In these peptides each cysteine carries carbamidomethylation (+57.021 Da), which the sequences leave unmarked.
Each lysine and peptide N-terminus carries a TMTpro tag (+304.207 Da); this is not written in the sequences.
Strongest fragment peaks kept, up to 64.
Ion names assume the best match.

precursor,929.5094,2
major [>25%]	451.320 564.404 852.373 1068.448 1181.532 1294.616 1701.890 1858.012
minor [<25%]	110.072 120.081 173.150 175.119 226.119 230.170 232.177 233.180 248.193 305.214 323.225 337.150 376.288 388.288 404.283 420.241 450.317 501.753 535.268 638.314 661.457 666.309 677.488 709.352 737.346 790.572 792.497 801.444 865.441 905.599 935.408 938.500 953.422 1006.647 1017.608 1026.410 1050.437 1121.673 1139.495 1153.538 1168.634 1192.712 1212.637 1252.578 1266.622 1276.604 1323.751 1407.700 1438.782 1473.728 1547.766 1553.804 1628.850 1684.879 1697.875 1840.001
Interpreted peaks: whole tag 305.214 | b_1 420.241 | y_1 451.320 | b_2 535.268 | y_2 564.404 | a_3 638.314 | b_3 666.309 | y_3 677.488 | a_4 709.352 | b_4 737.346 | y_4 790.572 | b_5 852.373 | y_5 905.599 | b_6-H2O 935.408 | b_6 953.422 | y_6 1006.647 | b_7-H2O 1050.437 | b_7 1068.448 | y_7 1121.673 | a_8 1153.538 | b_8 1181.532 | y_8 1192.712 | a_9 1266.622 | b_9-H2O 1276.604 | b_9 1294.616 | y_9 1323.751 | b_10 1407.700 | y_10 1438.782 | parent 1858.012
Top hit: DDMADTDIIIK (prob. 99%)
Mods: only the fixed ones
Calculated mass: 1857.0051 Da
Mass error: -0.4 ppm
Backbone bonds with an ion: 10 of 10
Taxon: Python bivittatus
Precursor neutral mass: 1857.004 Da

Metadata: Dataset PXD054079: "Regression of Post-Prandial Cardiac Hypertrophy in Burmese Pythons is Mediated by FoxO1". The sample was sourced from Python bivittatus. The sample: material: heart ventricle tissue; mixed: pooled feeding timepoints (TMT multiplex). The peptides come from proteins digested with trypsin. The spectra were recorded on Q Exactive HF-X. Charge deconvolution was applied to those fragments whose charge was readable.